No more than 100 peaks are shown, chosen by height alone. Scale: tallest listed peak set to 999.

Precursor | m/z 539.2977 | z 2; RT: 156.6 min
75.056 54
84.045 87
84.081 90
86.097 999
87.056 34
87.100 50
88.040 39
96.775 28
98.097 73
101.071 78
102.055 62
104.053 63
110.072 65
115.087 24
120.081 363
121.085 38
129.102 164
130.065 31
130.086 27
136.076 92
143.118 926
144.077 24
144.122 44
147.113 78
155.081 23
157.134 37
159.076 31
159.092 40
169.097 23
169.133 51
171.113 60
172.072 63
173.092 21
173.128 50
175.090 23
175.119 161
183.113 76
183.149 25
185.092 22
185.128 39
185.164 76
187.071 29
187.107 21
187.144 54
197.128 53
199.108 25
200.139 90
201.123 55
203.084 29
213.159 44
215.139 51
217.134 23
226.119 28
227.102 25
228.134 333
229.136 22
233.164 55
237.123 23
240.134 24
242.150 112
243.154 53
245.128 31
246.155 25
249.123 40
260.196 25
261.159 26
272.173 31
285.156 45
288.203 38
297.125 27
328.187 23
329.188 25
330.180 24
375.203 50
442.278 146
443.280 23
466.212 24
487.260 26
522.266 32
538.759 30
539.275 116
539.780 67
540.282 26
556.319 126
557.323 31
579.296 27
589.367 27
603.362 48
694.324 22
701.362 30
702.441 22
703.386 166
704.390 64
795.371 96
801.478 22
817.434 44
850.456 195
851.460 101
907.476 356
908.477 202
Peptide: (cam)-IGFFNPVAR, probability 85%
Calculated mass: 1076.5767 Da
Error: +3.8 ppm
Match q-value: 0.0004
Observed mass: 1076.581 Da
Order not fixed by the main ion series: P6-V7
Ions assigned: 86.097: immonium L/I | 87.056: immonium N | 87.100: immonium L/I M+1 | 120.081: immonium F | 121.085: immonium F M+1 | 143.118: a1 | 144.122: a1 M+1 | 169.133: int(PV-CO) | 171.113: b1 | 175.119: y1 | 197.128: int(PV) | 200.139: a2 | 228.134: b2 | 229.136: b2 M+1 | 246.155: y2 | 375.203: b3 | 442.278: y4 | 443.280: y4 M+1 | 522.266: b4 | 556.319: y5 | 557.323: y5 M+1 | 703.386: y6 | 704.390: y6 M+1 | 850.456: y7 | 851.460: y7 M+1 | 907.476: y8 | 908.477: y8 M+1

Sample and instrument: The digestion used trypsin. Instrument: Q Exactive, HCD.